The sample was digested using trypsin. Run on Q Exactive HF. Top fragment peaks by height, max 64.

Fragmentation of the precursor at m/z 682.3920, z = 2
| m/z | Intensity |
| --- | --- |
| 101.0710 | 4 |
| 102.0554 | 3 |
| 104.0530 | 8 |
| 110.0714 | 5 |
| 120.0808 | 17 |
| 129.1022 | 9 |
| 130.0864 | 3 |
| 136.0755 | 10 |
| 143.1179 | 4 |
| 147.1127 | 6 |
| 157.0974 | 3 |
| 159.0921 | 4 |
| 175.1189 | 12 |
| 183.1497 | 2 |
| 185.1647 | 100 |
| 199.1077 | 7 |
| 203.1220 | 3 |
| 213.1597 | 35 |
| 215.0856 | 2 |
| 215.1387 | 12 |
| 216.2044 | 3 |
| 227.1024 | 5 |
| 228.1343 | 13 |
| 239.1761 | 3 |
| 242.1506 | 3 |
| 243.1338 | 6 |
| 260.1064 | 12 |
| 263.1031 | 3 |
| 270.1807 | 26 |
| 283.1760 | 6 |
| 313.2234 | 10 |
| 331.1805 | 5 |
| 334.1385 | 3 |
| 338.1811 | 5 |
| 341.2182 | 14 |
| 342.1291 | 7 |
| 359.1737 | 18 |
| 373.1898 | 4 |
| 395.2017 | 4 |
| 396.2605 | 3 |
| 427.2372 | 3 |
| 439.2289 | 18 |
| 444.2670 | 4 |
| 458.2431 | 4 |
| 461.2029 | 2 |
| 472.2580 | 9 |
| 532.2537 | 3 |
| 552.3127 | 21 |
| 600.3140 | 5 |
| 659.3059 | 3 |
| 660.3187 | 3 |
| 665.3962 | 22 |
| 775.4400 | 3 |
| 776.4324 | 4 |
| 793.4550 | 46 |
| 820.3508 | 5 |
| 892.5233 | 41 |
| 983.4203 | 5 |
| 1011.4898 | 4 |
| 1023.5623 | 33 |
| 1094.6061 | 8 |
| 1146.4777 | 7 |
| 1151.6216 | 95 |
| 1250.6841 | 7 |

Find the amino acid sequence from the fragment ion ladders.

Given a precursor m/z of 682.3920 and a charge of 2+, the neutral mass equals 1362.769 Da.

y ions read from the C-terminal end; the starting point is water plus a proton (19.018):
y1 175.1189: +156.1011 = R
y2 338.1811: +163.0622 = Y
y3 439.2289: +101.0478 = T
y4 552.3127: +113.0838 = L/I
y5 665.3962: +113.0835 = L/I
y6 793.4550: +128.0588 = Q
y7 892.5233: +99.0683 = V
y8 1023.5623: +131.0390 = M
y9 1094.6061: +71.0438 = A
y10 1151.6216: +57.0155 = G
y11 1250.6841: +99.0625 = V
Final y -> MH+: 113.09 = L/I

b ladder, starting at 1.007 for a proton, read from the N-terminus:
b2 213.1597: +212.1524 = possibly L/I + V (order not shown)
b3 270.1807: +57.0210 = G
b4 341.2182: +71.0375 = A
b5 472.2580: +131.0398 = M

IVGAMVQIITYR, calculated mass 1362.769 Da, is the peptide that was matched. The steps do not tell L from I, so the letters chosen there are not shown by the ladders.

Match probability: 99%
Labelled peaks:
175.1189,y1
338.1811,y2
439.2289,y3
552.3127,y4
665.3962,y5
793.4550,y6
892.5233,y7
1023.5623,y8
1094.6061,y9
1151.6216,y10
1250.6841,y11
213.1597,b2
270.1807,b3
341.2182,b4
472.2580,b5
775.4400,y6-H2O
776.4324,y6-NH3
185.1647,a2
313.2234,a4
129.1022,VG-CO internal
157.0974,VG internal
215.1387,IT internal
228.1343,VQ internal
242.1506,QI internal
260.1064,GAM internal
359.1737,MVQ internal
101.0710,immonium Q
104.0530,immonium M
136.0755,immonium Y